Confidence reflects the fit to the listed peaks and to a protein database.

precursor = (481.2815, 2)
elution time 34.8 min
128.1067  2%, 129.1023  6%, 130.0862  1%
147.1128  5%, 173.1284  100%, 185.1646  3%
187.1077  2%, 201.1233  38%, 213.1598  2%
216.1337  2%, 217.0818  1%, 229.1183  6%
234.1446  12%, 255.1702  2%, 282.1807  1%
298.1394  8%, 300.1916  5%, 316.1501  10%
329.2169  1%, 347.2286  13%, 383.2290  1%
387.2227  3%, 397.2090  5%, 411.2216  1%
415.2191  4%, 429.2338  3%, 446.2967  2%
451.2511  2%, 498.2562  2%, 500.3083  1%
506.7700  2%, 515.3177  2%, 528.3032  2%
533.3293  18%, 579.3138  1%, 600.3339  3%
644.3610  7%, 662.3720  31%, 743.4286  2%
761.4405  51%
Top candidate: SLVESVLSK, probability 99%
Modified residues: none | Formula: C42H76N10O15 | Monoisotopic mass: 960.5492 Da | Bond coverage: 7 of 8 | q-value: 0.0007 | Order taken from the database: S1-L2
Ion assignments: 147.1128 [y1 +K] | 234.1446 [y2 +S] | 347.2286 [y3 +L] | 446.2967 [y4 +V] | 533.3293 [y5 +S] | 662.3720 [y6 +E] | 761.4405 [y7 +V] | 201.1233 [b2 +SL] | 300.1916 [b3 +V] | 429.2338 [b4 +E] | 129.1023 [y1-H2O] | 130.0862 [y1-NH3] | 216.1337 [y2-H2O] | 329.2169 [y3-H2O] | 515.3177 [y5-H2O] | 644.3610 [y6-H2O] | 743.4286 [y7-H2O] | 282.1807 [b3-H2O] | 411.2216 [b4-H2O] | 498.2562 [b5-H2O] | 173.1284 [a2] | 185.1646 [internal LV-CO] | 187.1077 [internal SV] | 213.1598 [internal LV] | 217.0818 [internal ES] | 229.1183 [internal VE] | 298.1394 [internal VES-H2O] | 316.1501 [internal VES] | 387.2227 [internal SVLS] | 415.2191 [internal VESV]

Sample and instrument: Proteolysis: trypsin. Instrument for these spectra: Orbitrap Fusion.